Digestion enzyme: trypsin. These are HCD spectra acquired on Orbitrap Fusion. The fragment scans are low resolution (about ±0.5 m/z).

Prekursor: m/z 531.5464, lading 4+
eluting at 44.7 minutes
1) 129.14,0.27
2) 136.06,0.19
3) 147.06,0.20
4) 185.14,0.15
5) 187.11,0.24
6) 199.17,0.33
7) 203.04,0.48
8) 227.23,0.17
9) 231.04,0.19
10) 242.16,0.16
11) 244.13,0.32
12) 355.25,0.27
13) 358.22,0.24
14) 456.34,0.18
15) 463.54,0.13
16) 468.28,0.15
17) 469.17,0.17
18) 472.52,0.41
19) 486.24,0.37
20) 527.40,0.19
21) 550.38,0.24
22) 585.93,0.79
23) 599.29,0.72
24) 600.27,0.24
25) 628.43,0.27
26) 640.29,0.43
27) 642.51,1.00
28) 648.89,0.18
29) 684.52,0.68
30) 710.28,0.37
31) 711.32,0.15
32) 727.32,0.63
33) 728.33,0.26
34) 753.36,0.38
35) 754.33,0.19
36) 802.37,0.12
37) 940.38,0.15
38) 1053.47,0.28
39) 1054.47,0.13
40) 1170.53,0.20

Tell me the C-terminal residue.
The residue is lysine (K).

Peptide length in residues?
19 residues.

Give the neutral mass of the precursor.
First m/z − 1.00728, then × 4: 2122.156 Da.

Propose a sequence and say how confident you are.
* MVGKDPRSDIALIQIQNPK | high

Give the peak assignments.
642.51: b12²⁺; 585.93: b11²⁺; 599.29: y5; 727.32: y6; 203.04: a2; 486.24: y4; 244.13: y2; 129.14: y1-H2O; 728.33: y6 M+1; 550.38: b10²⁺; 358.22: y3; 600.27: y5 M+1; 1170.53: b11; 147.06: y1; 527.40: prec-H2O⁴⁺; 231.04: b2; 469.17: y4-NH3; 468.28: y4-H2O or y8-H2O²⁺; 940.38: b17²⁺

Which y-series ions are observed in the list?
y1, y2, y3, y4, y5 and y6.

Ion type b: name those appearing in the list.
b2, b10, b11, b12 and b17.